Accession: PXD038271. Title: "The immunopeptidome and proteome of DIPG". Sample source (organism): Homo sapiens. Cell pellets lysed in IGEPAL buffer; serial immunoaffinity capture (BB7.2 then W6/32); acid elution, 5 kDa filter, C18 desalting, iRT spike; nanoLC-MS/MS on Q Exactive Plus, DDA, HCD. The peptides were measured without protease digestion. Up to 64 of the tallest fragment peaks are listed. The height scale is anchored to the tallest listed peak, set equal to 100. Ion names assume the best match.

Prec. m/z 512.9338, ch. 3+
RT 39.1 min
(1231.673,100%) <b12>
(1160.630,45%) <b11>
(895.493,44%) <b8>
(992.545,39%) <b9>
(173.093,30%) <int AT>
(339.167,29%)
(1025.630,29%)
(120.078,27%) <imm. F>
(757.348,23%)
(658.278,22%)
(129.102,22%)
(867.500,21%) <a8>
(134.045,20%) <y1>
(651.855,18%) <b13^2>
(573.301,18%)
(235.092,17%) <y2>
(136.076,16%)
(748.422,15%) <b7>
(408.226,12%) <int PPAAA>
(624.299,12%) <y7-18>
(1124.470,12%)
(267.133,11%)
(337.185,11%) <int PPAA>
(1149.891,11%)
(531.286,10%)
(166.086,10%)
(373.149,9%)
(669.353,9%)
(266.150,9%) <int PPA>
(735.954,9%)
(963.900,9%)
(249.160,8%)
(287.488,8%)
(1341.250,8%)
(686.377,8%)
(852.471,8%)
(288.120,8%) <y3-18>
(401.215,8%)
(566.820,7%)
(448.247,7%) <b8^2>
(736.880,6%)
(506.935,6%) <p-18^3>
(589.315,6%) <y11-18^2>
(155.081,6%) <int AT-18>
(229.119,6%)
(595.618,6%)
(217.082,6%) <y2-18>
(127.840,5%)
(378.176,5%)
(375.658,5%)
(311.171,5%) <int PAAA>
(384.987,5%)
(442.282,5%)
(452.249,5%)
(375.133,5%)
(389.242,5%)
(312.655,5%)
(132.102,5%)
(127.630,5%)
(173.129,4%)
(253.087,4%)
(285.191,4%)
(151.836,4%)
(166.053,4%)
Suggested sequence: GGQVLRHFPPAAATD [0.99]
Modifications: none
Monoisotopic mass: 1535.7845 Da
Mass error: -3.2 ppm
Matched intensity: 54%
Bonds covered: 7 of 14
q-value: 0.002
Taxon: Bos taurus
Observed mass: 1535.780 Da